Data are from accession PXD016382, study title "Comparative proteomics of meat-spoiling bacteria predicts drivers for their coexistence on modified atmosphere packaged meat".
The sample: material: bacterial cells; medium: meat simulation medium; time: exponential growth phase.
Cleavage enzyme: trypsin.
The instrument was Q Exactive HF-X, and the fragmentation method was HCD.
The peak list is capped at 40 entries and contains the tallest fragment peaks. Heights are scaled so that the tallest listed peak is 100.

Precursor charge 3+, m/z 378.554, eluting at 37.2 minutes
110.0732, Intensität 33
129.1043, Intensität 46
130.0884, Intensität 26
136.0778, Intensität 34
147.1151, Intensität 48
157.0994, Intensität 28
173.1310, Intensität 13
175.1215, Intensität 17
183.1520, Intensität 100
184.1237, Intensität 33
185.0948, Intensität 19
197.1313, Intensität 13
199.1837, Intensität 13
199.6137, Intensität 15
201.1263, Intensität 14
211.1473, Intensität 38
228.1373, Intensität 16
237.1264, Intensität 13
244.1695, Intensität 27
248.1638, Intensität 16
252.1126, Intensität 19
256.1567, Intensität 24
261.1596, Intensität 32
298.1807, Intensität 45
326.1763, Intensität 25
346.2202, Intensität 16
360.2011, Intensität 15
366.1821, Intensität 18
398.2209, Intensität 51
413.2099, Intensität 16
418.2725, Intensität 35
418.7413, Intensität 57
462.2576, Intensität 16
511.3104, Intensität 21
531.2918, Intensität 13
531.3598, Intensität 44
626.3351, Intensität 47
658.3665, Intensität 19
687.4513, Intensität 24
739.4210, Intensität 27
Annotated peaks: H immonium at 110.0732, y1-H2O+ at 129.1043, y1-NH3+ at 130.0884, y1+ at 147.1151, internal-SP-CO at 157.0994, internal-LS-CO at 173.1310, a2+ at 183.1520, internal-SP at 185.0948, y3++ at 199.6137, internal-LS at 201.1263, b2+ at 211.1473, internal-HN at 252.1126, y4++ at 256.1567, y2+ at 261.1596, b3+ at 298.1807, internal-PLD at 326.1763, internal-DIH at 366.1821, y3+ at 398.2209, internal-SPLD at 413.2099, y7++ at 418.7413, y8++ at 462.2576, y4+ at 511.3104, y5+ at 626.3351, y6+ at 739.4210
Candidate: PLSPLDIHNK [near certain]
Chemical formula: C51H84N14O15 | Calculated mass: 1132.6241 Da | Share of listed intensity explained: 69% | Backbone bonds with an ion: 8 of 9 | Residues the ladder does not order: P1-L2